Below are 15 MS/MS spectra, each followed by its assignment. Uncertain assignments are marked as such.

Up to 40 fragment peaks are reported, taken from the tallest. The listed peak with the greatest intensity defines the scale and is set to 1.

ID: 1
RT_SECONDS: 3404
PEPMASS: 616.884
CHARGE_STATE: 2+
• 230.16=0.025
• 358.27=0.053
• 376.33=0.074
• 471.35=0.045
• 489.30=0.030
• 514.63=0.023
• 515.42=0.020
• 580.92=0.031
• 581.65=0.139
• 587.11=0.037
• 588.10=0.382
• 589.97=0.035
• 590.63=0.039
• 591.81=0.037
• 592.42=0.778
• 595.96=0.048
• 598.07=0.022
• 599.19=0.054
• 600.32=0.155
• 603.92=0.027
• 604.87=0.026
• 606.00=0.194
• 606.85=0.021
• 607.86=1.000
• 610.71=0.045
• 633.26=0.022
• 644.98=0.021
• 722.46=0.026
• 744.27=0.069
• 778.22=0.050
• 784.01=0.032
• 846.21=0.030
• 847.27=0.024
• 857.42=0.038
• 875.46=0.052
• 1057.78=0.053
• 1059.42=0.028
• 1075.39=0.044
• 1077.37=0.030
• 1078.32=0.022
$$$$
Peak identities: y1 = 376.33; y2 = 489.30; b3 = 600.32; parent-H2O²⁺ = 607.86; y4 = 633.26; y6 = 875.46
Peptide matches: {"(+229.16)-QLEGSLK(+229.16)": "90%"}
Monoisotopic mass: 1231.7542 Da | Species: Mus musculus | Measured neutral mass: 1231.753 Da

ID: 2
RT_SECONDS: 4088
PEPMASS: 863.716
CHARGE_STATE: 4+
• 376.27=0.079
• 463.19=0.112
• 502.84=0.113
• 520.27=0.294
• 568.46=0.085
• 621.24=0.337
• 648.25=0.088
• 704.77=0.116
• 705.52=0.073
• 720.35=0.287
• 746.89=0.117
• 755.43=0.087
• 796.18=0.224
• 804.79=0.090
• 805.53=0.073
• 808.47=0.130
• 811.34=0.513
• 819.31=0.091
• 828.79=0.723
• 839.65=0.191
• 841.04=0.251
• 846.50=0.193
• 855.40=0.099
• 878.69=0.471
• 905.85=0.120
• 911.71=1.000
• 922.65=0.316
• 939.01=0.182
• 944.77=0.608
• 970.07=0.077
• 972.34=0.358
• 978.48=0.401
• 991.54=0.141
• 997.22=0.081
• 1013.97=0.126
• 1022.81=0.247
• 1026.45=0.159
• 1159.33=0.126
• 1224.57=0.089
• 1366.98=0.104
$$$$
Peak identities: y1 = 376.27; y2 = 463.19; b8²⁺ = 502.84; y3 = 520.27; b9²⁺ = 568.46; y4 = 621.24; b10²⁺ or y16³⁺ = 648.25; b11²⁺ = 704.77; y5 = 720.35; b12²⁺ = 755.43; b13²⁺ = 804.79; b6 = 808.47; b21³⁺ = 841.04; b14-H2O²⁺ = 846.50; b14²⁺ = 855.40; b22³⁺ = 878.69; b23³⁺ = 911.71; y15²⁺ = 922.65; b24³⁺ = 944.77; b16²⁺ = 970.07; y16²⁺ = 972.34; b25³⁺ = 978.48; b26³⁺ = 997.22; y17²⁺ = 1022.81; b27³⁺ = 1026.45; y19²⁺ = 1159.33; y20²⁺ = 1224.57; b23²⁺ = 1366.98
Peptide matches: {"(+229.16)-LTGHIGPVMC(+57.02)LTVTQTSNQHDLVVTGSK(+229.16)": "99%"}
Monoisotopic mass: 3450.8369 Da | Species: Mus musculus | Measured neutral mass: 3450.835 Da

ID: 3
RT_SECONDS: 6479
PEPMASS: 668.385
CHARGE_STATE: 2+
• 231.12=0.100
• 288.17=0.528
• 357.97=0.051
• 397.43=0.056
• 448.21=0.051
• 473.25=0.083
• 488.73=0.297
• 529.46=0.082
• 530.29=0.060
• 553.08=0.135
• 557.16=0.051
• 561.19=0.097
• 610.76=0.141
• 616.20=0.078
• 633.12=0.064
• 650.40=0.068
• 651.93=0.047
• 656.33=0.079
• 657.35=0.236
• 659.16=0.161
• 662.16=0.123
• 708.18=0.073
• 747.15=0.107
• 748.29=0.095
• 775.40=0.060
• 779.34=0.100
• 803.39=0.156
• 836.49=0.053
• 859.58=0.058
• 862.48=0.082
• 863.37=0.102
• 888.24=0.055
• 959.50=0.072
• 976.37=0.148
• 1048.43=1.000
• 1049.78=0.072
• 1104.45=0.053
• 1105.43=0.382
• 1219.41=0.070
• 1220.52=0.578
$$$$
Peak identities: y2 = 288.17; b2 = 448.21; y5 = 557.16; b3 = 561.19; parent-H2O²⁺ = 659.16; b4 = 708.18; y7 = 775.40; b5 = 779.34; b6 = 836.49; y8 = 888.24; y9 = 959.50; b8 = 1048.43
Peptide matches: {"(+229.16)-FAIFAGPDLR": "99%"}
Monoisotopic mass: 1334.7550 Da | Species: Mus musculus | Measured neutral mass: 1334.755 Da

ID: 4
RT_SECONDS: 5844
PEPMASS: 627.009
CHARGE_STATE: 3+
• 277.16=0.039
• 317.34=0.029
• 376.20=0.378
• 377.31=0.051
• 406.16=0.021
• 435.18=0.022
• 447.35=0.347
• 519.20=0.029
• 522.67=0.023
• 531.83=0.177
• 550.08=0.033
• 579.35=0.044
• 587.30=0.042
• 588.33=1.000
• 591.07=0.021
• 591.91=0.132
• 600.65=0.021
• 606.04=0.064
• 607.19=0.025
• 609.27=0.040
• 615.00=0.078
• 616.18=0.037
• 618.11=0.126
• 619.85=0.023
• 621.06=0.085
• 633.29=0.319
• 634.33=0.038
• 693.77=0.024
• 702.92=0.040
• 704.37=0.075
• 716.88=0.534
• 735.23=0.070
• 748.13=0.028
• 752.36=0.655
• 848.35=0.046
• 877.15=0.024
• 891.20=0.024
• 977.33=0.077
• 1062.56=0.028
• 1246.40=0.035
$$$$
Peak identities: y3²⁺ = 317.34; y1 = 376.20; a2 = 406.16; y2 = 447.35; b7-H2O²⁺ = 522.67; b7²⁺ = 531.83; b8-H2O²⁺ = 579.35; b8²⁺ = 588.33; parent-H2O³⁺ = 621.06; y3 = 633.29; y3 M+1 = 634.33; y4 = 704.37; b10²⁺ = 716.88; b11²⁺ or y11²⁺ = 752.36; b7 = 1062.56; b9 = 1246.40
Peptide matches: {"(+229.16)-FGNEEQQLAWAK(+229.16)": "99%"}
Monoisotopic mass: 1878.0041 Da | Species: Mus musculus | Measured neutral mass: 1878.005 Da

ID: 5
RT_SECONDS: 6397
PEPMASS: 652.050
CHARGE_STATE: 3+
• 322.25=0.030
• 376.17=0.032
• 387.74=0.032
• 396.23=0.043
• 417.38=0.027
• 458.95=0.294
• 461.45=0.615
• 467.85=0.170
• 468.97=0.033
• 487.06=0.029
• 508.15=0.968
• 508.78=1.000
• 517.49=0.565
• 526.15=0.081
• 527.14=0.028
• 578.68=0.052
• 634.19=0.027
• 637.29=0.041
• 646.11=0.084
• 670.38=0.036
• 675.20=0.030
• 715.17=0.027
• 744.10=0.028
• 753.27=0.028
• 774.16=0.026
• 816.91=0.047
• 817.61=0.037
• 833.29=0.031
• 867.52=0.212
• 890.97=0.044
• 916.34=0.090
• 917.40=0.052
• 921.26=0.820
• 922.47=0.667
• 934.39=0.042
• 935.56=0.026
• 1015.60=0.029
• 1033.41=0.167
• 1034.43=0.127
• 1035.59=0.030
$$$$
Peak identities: y8²⁺ = 461.45; b6²⁺ = 467.85; y4-H2O or b7-H2O²⁺ = 508.15; b7²⁺ = 517.49; y4 = 526.15; y4 M+1 = 527.14; parent-H2O³⁺ = 646.11; b4 = 670.38; y6 = 753.27; b13²⁺ = 816.91; b5 = 833.29; b6-H2O = 916.34; b6-H2O M+1 = 917.40; y8 = 921.26; b6 = 934.39; b6 M+1 = 935.56; b7 = 1033.41; b7 M+1 = 1034.43
Peptide matches: {"(+229.16)-TLLLYTVPAVQGFFR": "99%"}
Monoisotopic mass: 1953.1291 Da | Species: Mus musculus | Measured neutral mass: 1953.128 Da

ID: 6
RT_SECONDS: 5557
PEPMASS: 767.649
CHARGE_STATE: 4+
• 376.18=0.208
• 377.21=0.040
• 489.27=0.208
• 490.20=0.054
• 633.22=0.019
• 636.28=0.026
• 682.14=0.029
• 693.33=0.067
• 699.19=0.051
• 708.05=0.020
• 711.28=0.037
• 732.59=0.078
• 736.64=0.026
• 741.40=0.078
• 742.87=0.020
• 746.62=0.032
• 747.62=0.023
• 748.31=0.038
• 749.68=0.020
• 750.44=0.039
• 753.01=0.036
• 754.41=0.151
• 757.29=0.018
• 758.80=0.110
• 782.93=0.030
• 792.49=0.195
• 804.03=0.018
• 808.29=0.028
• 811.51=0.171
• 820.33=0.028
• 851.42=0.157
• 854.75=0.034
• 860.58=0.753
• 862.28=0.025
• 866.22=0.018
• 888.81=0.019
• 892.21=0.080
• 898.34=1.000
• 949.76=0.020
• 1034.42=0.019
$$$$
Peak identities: y1 = 376.18; y1 M+1 = 377.21; y2 = 489.27; y2 M+1 = 490.20; y3 = 636.28; y4 = 693.33; b17³⁺ = 754.41; b18³⁺ = 792.49; y5 = 808.29; b19³⁺ = 811.51; b20³⁺ = 860.58; b21-H2O³⁺ = 892.21; b21³⁺ = 898.34
Peptide matches: {"(+229.16)-VFHPNIHIVSNYMDFSEDGFLK(+229.16)": "90%"}
Monoisotopic mass: 3066.5679 Da | Species: Mus musculus | Measured neutral mass: 3066.567 Da

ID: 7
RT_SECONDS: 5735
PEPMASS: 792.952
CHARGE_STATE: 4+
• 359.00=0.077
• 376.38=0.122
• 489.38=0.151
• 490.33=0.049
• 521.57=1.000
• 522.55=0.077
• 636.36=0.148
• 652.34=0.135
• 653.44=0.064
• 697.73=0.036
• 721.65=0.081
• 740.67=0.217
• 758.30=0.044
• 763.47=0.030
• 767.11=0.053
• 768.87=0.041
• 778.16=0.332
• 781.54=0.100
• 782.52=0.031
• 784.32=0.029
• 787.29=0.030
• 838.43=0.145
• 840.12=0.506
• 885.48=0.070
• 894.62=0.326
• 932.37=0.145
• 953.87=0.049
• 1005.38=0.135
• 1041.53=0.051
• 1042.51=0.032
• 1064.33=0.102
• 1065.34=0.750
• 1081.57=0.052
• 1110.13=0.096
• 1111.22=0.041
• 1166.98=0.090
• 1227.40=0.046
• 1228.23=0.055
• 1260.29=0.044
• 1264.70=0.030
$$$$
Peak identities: b2²⁺ = 359.00; y1 = 376.38; y2 = 489.38; y2 M+1 = 490.33; b5²⁺ = 521.57; b13³⁺ = 636.36; y3 = 652.34; y3 M+1 = 653.44; y4-H2O = 763.47; b18³⁺ = 778.16; y4 = 781.54; y4 M+1 = 782.52; y5 = 838.43; b20³⁺ = 840.12; b21³⁺ = 894.62; b13²⁺ = 953.87; b5 = 1041.53; b5 M+1 = 1042.51; y18²⁺ = 1064.33; y21²⁺ = 1227.40
Peptide matches: {"(+229.16)-K(+229.16)EPLDPSQRPLGEPSAGLGEYLK(+229.16)": "99%"}
Monoisotopic mass: 3167.7799 Da | Measured neutral mass: 3167.779 Da

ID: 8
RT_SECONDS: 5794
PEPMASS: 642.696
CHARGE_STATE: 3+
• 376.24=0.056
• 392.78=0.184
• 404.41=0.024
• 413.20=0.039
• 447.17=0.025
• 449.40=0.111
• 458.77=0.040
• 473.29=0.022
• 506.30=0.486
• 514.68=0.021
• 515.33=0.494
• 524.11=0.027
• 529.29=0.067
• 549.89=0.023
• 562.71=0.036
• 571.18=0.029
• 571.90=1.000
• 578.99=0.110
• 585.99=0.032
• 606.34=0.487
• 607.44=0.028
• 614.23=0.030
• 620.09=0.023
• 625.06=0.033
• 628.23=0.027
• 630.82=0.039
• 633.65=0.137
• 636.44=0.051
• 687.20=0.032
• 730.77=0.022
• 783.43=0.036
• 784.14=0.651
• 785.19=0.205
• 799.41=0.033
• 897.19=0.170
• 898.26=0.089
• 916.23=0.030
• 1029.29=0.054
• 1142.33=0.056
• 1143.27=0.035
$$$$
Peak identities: y6²⁺ = 392.78; y7²⁺ = 449.40; b7²⁺ = 515.33; b8-H2O²⁺ = 562.71; b8²⁺ = 571.90; b9²⁺ = 620.09; y5 = 687.20; b11²⁺ = 783.43; y6 = 784.14; y6 M+1 = 785.19; y7 = 897.19; b6 = 916.23; b7 = 1029.29; b8 = 1142.33; b8 M+1 = 1143.27
Peptide matches: {"(+229.16)-ALQLC(+57.02)TLLPYYSVR": "90%"}
Monoisotopic mass: 1925.0647 Da | Measured neutral mass: 1925.066 Da

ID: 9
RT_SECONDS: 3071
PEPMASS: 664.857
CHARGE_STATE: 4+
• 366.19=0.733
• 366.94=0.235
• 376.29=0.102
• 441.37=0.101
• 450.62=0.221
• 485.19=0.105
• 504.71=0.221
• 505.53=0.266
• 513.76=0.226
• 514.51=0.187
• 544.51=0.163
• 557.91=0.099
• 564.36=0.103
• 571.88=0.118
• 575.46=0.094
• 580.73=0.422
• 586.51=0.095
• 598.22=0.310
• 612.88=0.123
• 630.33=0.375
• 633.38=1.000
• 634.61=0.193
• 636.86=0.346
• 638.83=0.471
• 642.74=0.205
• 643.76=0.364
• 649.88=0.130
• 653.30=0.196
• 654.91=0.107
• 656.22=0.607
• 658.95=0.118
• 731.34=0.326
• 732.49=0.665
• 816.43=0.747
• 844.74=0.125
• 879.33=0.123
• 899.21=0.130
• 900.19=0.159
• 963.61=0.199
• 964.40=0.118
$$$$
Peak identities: y7²⁺ = 366.19; b5-H2O = 653.30; y14²⁺ = 654.91; y7 = 731.34; y18²⁺ = 816.43; y19²⁺ = 844.74; y9 = 899.21; b21²⁺ = 963.61
Peptide matches: {"(+229.16)-ISPSGPGGSGPAPGPGPASPAPPAPPPR": "60%", "other": "40%"}
Measured neutral mass: 2655.399 Da

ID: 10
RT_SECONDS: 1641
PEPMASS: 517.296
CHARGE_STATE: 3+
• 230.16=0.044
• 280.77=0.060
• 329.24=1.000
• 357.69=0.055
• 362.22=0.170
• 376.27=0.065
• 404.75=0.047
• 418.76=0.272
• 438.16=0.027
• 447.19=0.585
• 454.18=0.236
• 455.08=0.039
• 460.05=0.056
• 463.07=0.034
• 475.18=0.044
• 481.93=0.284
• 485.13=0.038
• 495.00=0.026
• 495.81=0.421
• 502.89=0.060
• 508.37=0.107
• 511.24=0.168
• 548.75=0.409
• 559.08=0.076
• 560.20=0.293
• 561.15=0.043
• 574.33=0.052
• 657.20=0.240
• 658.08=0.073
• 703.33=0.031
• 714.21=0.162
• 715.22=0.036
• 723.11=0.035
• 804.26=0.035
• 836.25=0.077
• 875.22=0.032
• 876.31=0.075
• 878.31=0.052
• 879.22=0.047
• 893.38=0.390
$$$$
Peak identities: y4²⁺ = 329.24; y5²⁺ = 357.69; b5²⁺ = 362.22; y1 = 376.27; b6²⁺ = 418.76; b7²⁺ = 447.19; b2 = 454.18; b2 M+1 = 455.08; b8²⁺ = 495.81; parent-H2O³⁺ = 511.24; y9²⁺ = 548.75; y3 = 560.20; y3 M+1 = 561.15; y4 = 657.20; y4 M+1 = 658.08; y5 = 714.21; y5 M+1 = 715.22; b5 = 723.11; b6 = 836.25; b7 = 893.38
Peptide matches: {"(+229.16)-SHPGDLGPPSK(+229.16)": "99%"}
Monoisotopic mass: 1548.8666 Da | Species: Mus musculus | Measured neutral mass: 1548.866 Da

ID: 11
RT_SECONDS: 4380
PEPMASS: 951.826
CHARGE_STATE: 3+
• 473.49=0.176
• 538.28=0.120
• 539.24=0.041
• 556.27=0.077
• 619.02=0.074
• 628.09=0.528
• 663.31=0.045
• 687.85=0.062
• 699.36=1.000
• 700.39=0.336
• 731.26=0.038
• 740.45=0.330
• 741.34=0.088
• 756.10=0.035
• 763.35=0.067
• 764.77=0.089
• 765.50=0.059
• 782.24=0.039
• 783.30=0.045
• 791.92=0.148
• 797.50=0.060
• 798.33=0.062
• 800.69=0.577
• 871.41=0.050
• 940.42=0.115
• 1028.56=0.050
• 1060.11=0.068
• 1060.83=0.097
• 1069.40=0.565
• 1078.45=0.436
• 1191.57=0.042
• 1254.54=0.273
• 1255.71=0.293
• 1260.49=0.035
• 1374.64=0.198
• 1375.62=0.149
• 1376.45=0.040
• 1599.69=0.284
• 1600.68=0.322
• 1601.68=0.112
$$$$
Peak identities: y2 = 473.49; y10²⁺ = 628.09; y11²⁺ = 663.31; b11²⁺ = 687.85; y4 = 699.36; y4 M+1 = 700.39; y13²⁺ = 740.45; b13-H2O²⁺ = 756.10; b13²⁺ = 764.77; b5-H2O = 782.24; b5-NH3 = 783.30; y14²⁺ = 797.50; y5 = 798.33; b14²⁺ = 800.69; b6 = 871.41; b19²⁺ = 1028.56; b20-H2O²⁺ = 1069.40; b20²⁺ = 1078.45; y10 = 1254.54; b10 = 1260.49; b11 = 1374.64; b11 M+1 = 1375.62; b14 = 1599.69; b14 M+1 = 1600.68
Peptide matches: {"(+229.16)-ELQAEATSSNNPGAPGTNSVPEPK(+229.16)": "90%"}
Monoisotopic mass: 2852.4558 Da | Species: Mus musculus | Measured neutral mass: 2852.456 Da

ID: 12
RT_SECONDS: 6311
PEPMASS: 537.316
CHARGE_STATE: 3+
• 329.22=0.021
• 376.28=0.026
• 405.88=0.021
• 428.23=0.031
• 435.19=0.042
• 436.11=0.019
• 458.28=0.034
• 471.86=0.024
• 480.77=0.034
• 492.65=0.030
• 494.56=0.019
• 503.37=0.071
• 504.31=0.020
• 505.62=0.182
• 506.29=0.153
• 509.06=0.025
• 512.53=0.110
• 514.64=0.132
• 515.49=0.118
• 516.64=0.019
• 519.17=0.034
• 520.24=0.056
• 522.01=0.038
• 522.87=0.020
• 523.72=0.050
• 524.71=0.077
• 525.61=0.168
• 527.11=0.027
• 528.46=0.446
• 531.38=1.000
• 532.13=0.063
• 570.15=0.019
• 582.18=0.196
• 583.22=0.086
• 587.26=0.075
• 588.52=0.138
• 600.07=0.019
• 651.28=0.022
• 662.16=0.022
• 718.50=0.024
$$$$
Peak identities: y3 = 435.19; b8-H2O²⁺ = 505.62; y9²⁺ = 512.53; b8²⁺ = 514.64; parent-H2O³⁺ = 531.38; y4 = 582.18; y4 M+1 = 583.22; b3 = 587.26; b9²⁺ = 588.52
Peptide matches: {"(+229.16)-MLLPSGSLFFLR": "90%"}
Monoisotopic mass: 1608.9265 Da | Measured neutral mass: 1608.926 Da

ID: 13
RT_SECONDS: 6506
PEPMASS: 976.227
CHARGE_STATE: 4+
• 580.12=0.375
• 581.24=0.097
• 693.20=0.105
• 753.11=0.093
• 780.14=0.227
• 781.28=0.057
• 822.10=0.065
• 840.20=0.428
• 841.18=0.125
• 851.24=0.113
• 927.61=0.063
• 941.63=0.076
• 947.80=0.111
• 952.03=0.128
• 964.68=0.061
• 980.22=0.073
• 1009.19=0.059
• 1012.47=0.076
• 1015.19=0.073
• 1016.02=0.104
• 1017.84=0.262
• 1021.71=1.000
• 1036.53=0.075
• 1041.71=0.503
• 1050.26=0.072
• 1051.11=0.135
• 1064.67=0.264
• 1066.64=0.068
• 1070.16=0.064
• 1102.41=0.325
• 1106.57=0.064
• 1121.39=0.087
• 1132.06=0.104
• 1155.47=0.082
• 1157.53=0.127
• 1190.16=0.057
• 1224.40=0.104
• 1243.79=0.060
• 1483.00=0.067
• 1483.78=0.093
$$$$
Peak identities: y5 = 580.12; y5 M+1 = 581.24; y6 = 693.20; y7 = 780.14; y7 M+1 = 781.28; b6 = 840.20; b6 M+1 = 841.18; y8 = 851.24; y25³⁺ = 927.61; parent-H3PO4⁴⁺ = 952.03; y28³⁺ = 1021.71; b19-H3PO4²⁺ = 1106.57; b9 = 1121.39; b19²⁺ = 1155.47; y27²⁺ = 1483.00
Peptide matches: {"(+229.16)-TSSTFSPPSPYS(+79.97)PPNSRPLSSPLDELASLFNSGR": "50%", "(+229.16)-TSSTFSPPS(+79.97)PYSPPNSRPLSSPLDELASLFNSGR": "10%", "(+229.16)-TSSTFSPPSPYSPPNS(+79.97)RPLSSPLDELASLFNSGR": "10%", "(+229.16)-TSSTFSPPSPYSPPNSRPLSS(+79.97)PLDELASLFNSGR": "10%", "other": "20%"}
The fragments leave the site open.
Measured neutral mass: 3900.879 Da

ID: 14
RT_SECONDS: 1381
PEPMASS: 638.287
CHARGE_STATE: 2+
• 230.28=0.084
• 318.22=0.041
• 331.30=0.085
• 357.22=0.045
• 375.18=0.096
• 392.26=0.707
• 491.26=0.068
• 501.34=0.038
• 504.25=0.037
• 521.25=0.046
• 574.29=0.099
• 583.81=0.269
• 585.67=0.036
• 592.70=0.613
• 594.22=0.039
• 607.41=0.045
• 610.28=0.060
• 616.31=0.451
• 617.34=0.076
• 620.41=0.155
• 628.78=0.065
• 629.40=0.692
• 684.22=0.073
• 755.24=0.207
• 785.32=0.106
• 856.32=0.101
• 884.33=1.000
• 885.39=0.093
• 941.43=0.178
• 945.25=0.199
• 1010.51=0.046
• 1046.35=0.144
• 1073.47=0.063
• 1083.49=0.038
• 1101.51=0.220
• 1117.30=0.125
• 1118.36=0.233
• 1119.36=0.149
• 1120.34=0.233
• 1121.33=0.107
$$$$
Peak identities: y2-NH3 = 318.22; b1 = 331.30; y3-NH3 = 375.18; y3 = 392.26; b2 = 491.26; y4-NH3 = 504.25; y4 = 521.25; b3-H2O = 574.29; parent-H2O²⁺ = 629.40; y5 = 684.22; b4 = 755.24; y6 = 785.32; a5 = 856.32; b5 = 884.33; b5 M+1 = 885.39; b6 = 941.43; y7 = 945.25; a7 = 1073.47; b7-H2O = 1083.49; b7 = 1101.51
Peptide matches: {"(+229.16)-TC(+57.02)TYEGC(+57.02)R": "99%"}
Monoisotopic mass: 1274.5586 Da | Species: Mus musculus | Measured neutral mass: 1274.559 Da

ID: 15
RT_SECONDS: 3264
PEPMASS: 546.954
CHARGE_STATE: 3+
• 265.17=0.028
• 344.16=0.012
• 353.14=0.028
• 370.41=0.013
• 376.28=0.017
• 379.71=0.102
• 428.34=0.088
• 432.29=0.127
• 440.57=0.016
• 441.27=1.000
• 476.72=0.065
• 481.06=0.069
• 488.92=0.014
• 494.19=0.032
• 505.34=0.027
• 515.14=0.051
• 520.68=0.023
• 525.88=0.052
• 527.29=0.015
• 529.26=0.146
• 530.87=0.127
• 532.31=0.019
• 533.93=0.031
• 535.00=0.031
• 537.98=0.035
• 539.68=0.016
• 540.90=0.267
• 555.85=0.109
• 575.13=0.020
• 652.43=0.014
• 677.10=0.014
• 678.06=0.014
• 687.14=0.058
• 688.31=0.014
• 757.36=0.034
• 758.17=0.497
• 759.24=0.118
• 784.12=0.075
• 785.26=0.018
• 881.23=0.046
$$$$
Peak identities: y4²⁺ = 265.17; b6²⁺ = 379.71; b7²⁺ = 428.34; y8-H2O²⁺ or y3 = 432.29; y8²⁺ = 441.27; b9²⁺ = 505.34; y4 = 529.26; b10²⁺ = 555.85; b6 = 758.17; b6 M+1 = 759.24; y7 = 784.12; y7 M+1 = 785.26; y8 = 881.23
Peptide matches: {"(+229.16)-SALGEAPPGTPPC(+57.02)R": "99%"}
Monoisotopic mass: 1637.8398 Da | Measured neutral mass: 1637.840 Da

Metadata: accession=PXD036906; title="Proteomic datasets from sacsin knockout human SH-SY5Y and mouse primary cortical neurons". Sampled organism(s): Mus musculus. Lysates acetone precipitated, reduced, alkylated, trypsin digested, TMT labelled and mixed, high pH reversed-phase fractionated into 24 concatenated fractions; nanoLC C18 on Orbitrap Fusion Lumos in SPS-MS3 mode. The sample was digested using trypsin. Fragmented by CID. Fragment m/z values are accurate only to about 0.5.